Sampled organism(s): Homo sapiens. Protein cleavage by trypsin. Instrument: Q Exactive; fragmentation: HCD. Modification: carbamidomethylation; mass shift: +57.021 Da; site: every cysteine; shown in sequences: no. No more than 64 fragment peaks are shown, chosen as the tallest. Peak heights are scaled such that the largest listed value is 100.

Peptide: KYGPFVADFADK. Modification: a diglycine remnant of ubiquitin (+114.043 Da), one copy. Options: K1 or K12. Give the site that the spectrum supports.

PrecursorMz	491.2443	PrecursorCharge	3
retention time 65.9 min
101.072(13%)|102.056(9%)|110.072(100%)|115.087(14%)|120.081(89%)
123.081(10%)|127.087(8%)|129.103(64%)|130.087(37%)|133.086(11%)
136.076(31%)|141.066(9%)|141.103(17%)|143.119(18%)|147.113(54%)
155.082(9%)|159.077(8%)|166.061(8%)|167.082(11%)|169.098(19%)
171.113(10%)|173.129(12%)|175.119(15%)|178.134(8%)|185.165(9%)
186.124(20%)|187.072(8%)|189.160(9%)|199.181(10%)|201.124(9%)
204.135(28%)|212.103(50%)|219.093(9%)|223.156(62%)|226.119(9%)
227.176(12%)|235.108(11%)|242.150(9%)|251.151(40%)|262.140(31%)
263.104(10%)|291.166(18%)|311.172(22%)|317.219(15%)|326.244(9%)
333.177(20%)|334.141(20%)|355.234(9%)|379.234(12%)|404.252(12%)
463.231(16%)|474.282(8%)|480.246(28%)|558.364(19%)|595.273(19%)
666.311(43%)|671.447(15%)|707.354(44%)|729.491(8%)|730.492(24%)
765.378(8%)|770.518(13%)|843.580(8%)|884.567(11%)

The modified site is K1, giving K[+114.0429]YGPFVADFADK. ion(s): y1 at 147.113, y6 at 666.311 and b5 at 707.354 | fits: K1 | does not fit: K12.

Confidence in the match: 0.99
Interpreted peaks:
147.113: y1
262.140: y2
333.177: y3
480.246: y4
595.273: y5
666.311: y6
765.378: y7
463.231: b3
707.354: b5
129.103: y1-18
130.087: y1-17
334.141: internal ADF
120.081: immonium F
136.076: immonium Y